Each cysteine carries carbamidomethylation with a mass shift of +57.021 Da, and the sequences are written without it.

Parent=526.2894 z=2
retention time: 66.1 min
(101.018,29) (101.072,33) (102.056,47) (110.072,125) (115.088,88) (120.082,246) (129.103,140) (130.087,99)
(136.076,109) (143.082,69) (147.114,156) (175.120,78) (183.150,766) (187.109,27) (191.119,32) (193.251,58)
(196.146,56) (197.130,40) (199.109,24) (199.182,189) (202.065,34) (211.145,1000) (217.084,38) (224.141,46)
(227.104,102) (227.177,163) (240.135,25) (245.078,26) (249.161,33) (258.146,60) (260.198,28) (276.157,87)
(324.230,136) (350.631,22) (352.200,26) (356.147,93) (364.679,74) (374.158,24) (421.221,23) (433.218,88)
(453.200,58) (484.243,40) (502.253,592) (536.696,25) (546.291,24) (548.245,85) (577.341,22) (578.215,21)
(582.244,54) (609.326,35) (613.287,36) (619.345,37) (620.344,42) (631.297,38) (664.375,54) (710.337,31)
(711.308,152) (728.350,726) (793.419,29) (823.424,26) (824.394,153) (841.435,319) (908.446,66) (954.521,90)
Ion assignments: b2 = 211.145, a2 = 183.150, y6 = 728.350, y4 = 502.253, y7 = 841.435, internal LL-CO = 199.182, internal LL = 227.177, y1 = 147.114, y1-H2O = 129.103, b3 = 324.230, internal PE = 227.104, y1-NH3 = 130.087, internal EPE = 356.147, y8 = 954.521, y2 = 276.157, y6++ = 364.679, y2-H2O = 258.146, internal PEPE = 453.200, internal PEPEE = 582.244, immonium E = 102.056, y4-H2O = 484.243, y5 = 631.297, y5-H2O = 613.287, y6-H2O = 710.337, y7-H2O = 823.424, internal PE-CO = 199.109, y7++ = 421.221
Leading candidate: PLLPEPEEK (confidence 0.99)
Calculated monoisotopic mass: 1050.5597 Da
Precursor mass error: +4.3 ppm
Bond coverage: 7 of 8
Protein: Calpastatin (CAST, P20810)
Protein positions: 351-359
Protein's organism: Homo sapiens
Neutral mass: 1050.564 Da
Order taken from the database: P6-E7

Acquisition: The sample under study is from Homo sapiens. Conditions of this sample: material: saliva; clinical group: healthy. Proteins were proteolysed with trypsin. MS/MS fragmentation: HCD.